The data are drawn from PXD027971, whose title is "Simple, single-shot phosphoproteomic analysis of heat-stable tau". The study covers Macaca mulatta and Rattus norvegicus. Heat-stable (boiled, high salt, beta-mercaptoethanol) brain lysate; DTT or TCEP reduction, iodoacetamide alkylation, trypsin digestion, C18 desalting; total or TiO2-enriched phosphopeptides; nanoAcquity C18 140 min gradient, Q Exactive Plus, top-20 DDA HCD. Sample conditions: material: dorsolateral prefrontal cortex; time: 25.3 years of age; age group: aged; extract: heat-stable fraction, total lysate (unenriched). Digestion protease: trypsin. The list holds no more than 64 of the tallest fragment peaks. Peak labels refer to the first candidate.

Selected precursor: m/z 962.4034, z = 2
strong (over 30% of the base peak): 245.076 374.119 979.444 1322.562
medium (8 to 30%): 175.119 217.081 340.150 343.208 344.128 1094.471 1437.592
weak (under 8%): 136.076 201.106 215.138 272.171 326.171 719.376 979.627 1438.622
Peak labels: 175.119 y1 +R | 272.171 y2 +P | 343.208 y3 +A | 979.444 y9 | 1094.471 y10 +D | 1322.562 y12 +PM | 1437.592 y13 +D | 245.076 b2 +DE | 374.119 b3 +E | 217.081 a2 | 326.171 int. LDP | 344.128 int. DPM | 136.076 Y immonium
Best candidate: DEELDPMDPSSYSDAPR (prob. 99%)
Molecular formula: C79H118N20O34S
Theoretical neutral mass: 1922.7840 Da
Share of listed intensity explained: 90%
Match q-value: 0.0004
Neutral mass: 1922.792 Da
Order not fixed by the main ion series: D1-E2, P6-M7, P9-D14